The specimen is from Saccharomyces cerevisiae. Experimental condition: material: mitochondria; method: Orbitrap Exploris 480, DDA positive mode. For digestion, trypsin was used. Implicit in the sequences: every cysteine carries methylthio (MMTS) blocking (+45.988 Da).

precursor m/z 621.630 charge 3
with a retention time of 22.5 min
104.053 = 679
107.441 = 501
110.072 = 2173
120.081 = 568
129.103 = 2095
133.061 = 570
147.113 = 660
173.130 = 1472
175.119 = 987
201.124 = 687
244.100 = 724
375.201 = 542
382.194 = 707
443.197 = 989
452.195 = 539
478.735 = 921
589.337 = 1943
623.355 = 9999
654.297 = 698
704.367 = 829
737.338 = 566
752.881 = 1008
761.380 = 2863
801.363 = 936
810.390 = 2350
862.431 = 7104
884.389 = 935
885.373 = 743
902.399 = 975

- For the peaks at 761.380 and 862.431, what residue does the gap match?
  Here the gap is 101.051, a match for threonine (T) with its residue mass of 101.048.

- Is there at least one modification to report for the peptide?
  Yes, list oxidation on M7.

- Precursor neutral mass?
  1861.868 Da, calculated as (m/z − 1.00728) × 3.

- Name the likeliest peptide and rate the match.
  MLHGNTM(+15.99)TVTGDTLAER
Posterior probability: 90%
Other possibilities: M(+15.99)LHGNTMTVTGDTLAER [10%]

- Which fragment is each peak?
  * 175.119 = y1 +R
* 375.201 = y3 +AE
* 589.337 = y5 +TL
* 704.367 = y6 +D
* 761.380 = y7 +G
* 862.431 = y8 +T
* 382.194 = b3 +MLH
* 654.297 = b6 +GNT
* 902.399 = b8 +M(+15.99)T
* 801.363 = y15-NH3++
* 884.389 = b8-H2O
* 885.373 = b8-NH3
* 173.130 = internal-TV-CO
* 201.124 = internal-TV
* 104.053 = Imm-M
* 110.072 = Imm-H

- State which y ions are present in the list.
  y1, y3, y5, y6, y7 and y8.